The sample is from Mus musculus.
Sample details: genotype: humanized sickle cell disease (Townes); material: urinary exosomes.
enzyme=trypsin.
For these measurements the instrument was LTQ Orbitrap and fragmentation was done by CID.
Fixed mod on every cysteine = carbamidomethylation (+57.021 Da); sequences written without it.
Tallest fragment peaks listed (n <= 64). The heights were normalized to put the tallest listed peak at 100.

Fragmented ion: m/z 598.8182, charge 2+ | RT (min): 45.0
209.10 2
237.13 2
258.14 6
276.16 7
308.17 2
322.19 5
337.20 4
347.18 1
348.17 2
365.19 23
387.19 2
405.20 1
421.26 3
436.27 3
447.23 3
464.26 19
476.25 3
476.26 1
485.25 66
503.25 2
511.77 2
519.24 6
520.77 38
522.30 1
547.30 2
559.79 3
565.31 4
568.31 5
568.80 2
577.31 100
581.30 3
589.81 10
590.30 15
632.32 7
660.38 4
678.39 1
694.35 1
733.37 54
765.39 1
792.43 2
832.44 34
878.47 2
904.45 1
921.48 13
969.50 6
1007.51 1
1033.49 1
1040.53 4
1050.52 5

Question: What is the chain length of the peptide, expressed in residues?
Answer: 11 residues.

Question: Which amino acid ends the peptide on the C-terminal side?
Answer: Lysine [K].

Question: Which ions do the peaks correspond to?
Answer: 276.16 (y2+); 519.24 (y5+); 632.32 (y6+); 733.37 (y7+); 832.44 (y8+); 365.19 (b3+); 464.26 (b4+); 565.31 (b5+); 678.39 (b6+); 921.48 (b9+); 1050.52 (b10+); 258.14 (y2-H2O+); 347.18 (b3-H2O+); 348.17 (b3-NH3+); 447.23 (b4-NH3+); 547.30 (b5-H2O+); 660.38 (b6-H2O+); 904.45 (b9-NH3+); 1033.49 (b10-NH3+); 337.20 (a3+); 436.27 (a4+); 589.81 (precursor-H2O++); 590.30 (precursor-NH3++)

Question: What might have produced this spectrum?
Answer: HINVTIEGGEK
Est. probability: 99%
Lower-ranked matches: none